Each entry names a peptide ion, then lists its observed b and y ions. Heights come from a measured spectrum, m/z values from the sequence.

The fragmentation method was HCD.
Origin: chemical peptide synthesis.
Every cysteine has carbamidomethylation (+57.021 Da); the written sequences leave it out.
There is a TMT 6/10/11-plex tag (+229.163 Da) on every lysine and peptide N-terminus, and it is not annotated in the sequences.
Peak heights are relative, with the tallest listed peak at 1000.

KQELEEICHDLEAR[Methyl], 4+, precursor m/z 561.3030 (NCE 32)
[608.353,1000] <b6 2+>
[664.895,560] <b7 2+>
[580.971,530] <b10 3+>
[617.325,510] <y5>
[377.696,310] <y6 2+>
[502.298,310] <y4>
[543.832,310] <b5 2+>
[744.910,300] <b8 2+>
[260.172,270] <y2>
[754.384,270] <y6>
[661.680,190] <b12 3+>
[542.629,170] <b9 3+>
[457.711,150] <y7 2+>
[189.135,110] <y1>
[389.214,110] <y3>
[914.415,90] <y7>
[479.310,80] <b4 2+>
[514.253,80] <y8 2+>
[422.768,70] <b3 2+>
[618.666,60] <b11 3+>
[294.218,40] <b1 2+>
[358.247,30] <b2 2+>

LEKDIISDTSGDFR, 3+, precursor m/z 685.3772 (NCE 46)
[322.187,1000] <y2>
[472.794,460] <b4 2+>
[175.119,280] <y1>
[472.297,100] <b2>
[682.315,90] <y6>
[343.254,80] <b1>
[529.337,60] <b5 2+>
[686.908,40] <b8 2+>
[415.281,20] <b3 2+>
[585.879,20] <b6 2+>
[884.374,20] <y8>
[944.582,20] <b4>
[1110.543,20] <y10>
[581.268,10] <y5>
[997.458,10] <y9>

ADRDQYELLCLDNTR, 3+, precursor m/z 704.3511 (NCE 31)
[861.422,1000] <b12 2+>
[390.210,560] <y3>
[554.267,510] <b7 2+>
[687.362,360] <b4>
[610.809,350] <b8 2+>
[778.351,350] <y6>
[667.351,340] <b9 2+>
[344.185,300] <b4 2+>
[978.484,290] <b6>
[747.366,240] <b10 2+>
[891.435,230] <y7>
[848.410,190] <y13 2+>
[175.119,160] <y1>
[1004.519,160] <y8>
[968.967,150] <b14 2+>
[918.443,130] <b13 2+>
[618.321,120] <y5>
[803.908,110] <b11 2+>
[505.237,90] <y4>
[408.214,80] <b5 2+>
[489.746,70] <b6 2+>
[1296.625,70] <y10>
[1424.684,70] <y11>
[1133.562,50] <y9>
[276.167,30] <y2>
[416.234,30] <b2>
[286.671,20] <b3 2+>
[389.679,20] <y6 2+>

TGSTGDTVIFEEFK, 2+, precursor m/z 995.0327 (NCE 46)
[748.367,1000] <b6>
[376.276,510] <y1>
[849.415,430] <b7>
[331.218,360] <b1>
[388.239,270] <b2>
[475.271,270] <b3>
[523.344,270] <y2>
[948.484,200] <b8>
[576.319,140] <b4>
[652.387,120] <y3>
[633.341,90] <b5>
[781.429,70] <y4>
[928.498,60] <y5>
[1061.568,60] <b9>
[1041.582,30] <y6>
[1208.636,20] <b10>
[1337.679,10] <b11>

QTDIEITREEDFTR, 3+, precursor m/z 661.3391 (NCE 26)
[780.391,1000] <b11 2+>
[704.857,800] <y11 2+>
[423.235,770] <y3>
[574.303,570] <b3>
[583.794,340] <y9 2+>
[175.119,240] <y1>
[816.430,210] <b5>
[722.878,130] <b10 2+>
[687.387,100] <b4>
[904.449,90] <b13 2+>
[796.347,80] <y6>
[853.925,80] <b12 2+>
[538.262,70] <y4>
[593.835,70] <b8 2+>
[358.229,60] <b1>
[812.894,60] <y13 2+>
[658.356,50] <b9 2+>
[667.305,50] <y5>
[929.514,30] <b6>
[120.081,20] <Imm-F>
[276.167,20] <y2>
[459.276,20] <b2>
[527.252,20] <y8 2+>

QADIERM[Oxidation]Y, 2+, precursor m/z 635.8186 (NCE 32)
[544.293,1000] <b3>
[471.764,510] <b6 2+>
[786.419,400] <b5>
[657.377,300] <b4>
[727.344,300] <y5>
[545.282,290] <b7 2+>
[358.229,210] <b1>
[429.266,130] <b2>
[485.218,100] <y3>
[913.408,100] <y7>
[182.081,80] <y1>
[329.117,50] <y2>
[842.371,50] <y6>

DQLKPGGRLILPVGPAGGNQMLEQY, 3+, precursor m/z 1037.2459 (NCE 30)
[825.527,1000] <b11 2+>
[923.588,597] <b13 2+>
[1214.215,484] <b20 2+>
[1279.736,484] <b21 2+>
[768.985,403] <b10 2+>
[952.098,387] <b14 2+>
[1400.799,387] <b23 2+>
[1150.186,323] <b19 2+>
[1336.278,274] <b22 2+>
[310.140,242] <y2>
[182.081,210] <y1>
[472.302,193] <b4 2+>
[943.598,193] <b4>
[345.197,177] <b1>
[1064.654,161] <b17 2+>
[1093.165,145] <b18 2+>
[874.053,97] <b12 2+>
[655.901,81] <b8 2+>
[1264.563,81] <y12>
[712.443,64] <b9 2+>
[1460.684,64] <y14>
[439.182,48] <y3>
[586.340,48] <b3>
[1650.047,48] <b11>
[104.051,32] <Imm-M>
[473.256,32] <b2>
[549.340,32] <b6 2+>
[552.266,32] <y4>
[683.307,32] <y5>

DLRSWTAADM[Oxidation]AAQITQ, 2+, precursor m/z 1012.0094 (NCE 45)
[623.325,1000] <b9 2+>
[345.197,280] <b1>
[147.076,220] <y1>
[248.124,150] <y2>
[1245.642,90] <b9>
[565.811,80] <b8 2+>
[458.281,70] <b2>
[696.843,40] <b10 2+>
[614.382,30] <b3>
[1059.578,20] <b7>
[701.414,10] <b4>
[732.361,10] <b11 2+>
[988.541,10] <b6>
[1130.616,10] <b8>

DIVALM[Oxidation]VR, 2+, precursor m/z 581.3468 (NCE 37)
[628.387,1000] <b4>
[741.471,710] <b5>
[175.119,580] <y1>
[557.350,500] <b3>
[345.197,410] <b1>
[458.281,290] <b2>
[274.187,140] <y2>
[888.506,80] <b6>
[817.496,70] <y7>
[605.344,30] <y5>
[704.412,30] <y6>

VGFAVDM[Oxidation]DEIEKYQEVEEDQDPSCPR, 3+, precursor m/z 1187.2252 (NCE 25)
[616.287,1000] <y5>
[1472.694,630] <b21 2+>
[859.373,180] <y7>
[1351.151,160] <b19 2+>
[1240.576,120] <y18 2+>
[818.461,100] <b6>
[1080.523,100] <b8>
[1164.595,80] <b16 2+>
[1371.607,80] <y20 2+>
[1115.061,70] <b15 2+>
[329.239,60] <b1>
[986.511,60] <b13 2+>
[1054.991,60] <y15 2+>
[1229.117,50] <b17 2+>
[272.172,40] <y2>
[703.434,40] <b5>
[904.979,40] <b12 2+>
[974.400,40] <y8>
[1103.442,40] <y9>
[1232.485,40] <y10>
[1293.638,40] <b18 2+>
[1331.553,40] <y11>
[1616.218,40] <y25 2+>
[533.328,30] <b3>
[1050.540,30] <b14 2+>
[1119.513,30] <y16 2+>
[386.260,20] <b2>
[604.366,20] <b4>
[1176.055,20] <y17 2+>
[1209.566,20] <b9>
[731.314,10] <y6>